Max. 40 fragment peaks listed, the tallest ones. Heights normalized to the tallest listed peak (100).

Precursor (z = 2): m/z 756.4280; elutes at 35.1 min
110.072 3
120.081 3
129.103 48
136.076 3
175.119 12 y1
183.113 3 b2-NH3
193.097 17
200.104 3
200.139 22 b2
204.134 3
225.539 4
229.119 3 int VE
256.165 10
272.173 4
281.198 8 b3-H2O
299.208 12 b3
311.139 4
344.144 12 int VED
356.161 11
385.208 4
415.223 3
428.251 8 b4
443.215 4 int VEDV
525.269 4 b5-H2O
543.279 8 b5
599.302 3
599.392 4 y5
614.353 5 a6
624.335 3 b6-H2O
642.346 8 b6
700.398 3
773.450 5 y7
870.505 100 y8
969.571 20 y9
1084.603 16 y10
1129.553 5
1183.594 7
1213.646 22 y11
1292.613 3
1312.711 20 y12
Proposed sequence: AKVEDVPSSPTLIR - high, 99%
Molecular formula: C66H114N18O22
Theoretical neutral mass: 1510.8355 Da
Precursor mass error: +3.9 ppm
Protein: Two-component system response regulator AfsQ1 (afsQ1, A0ABY6IHY3)
Position in protein: 199-212
Neutral mass: 1510.841 Da
Residues whose order the peaks leave open: A1-K2, P10-I13

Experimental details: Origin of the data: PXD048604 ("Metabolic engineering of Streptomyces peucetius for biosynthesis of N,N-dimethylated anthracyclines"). Taxonomy: Streptomyces peucetius subsp. caesius. The sample was digested using trypsin. Acquisition details: instrument Q Exactive HF, fragmentation HCD.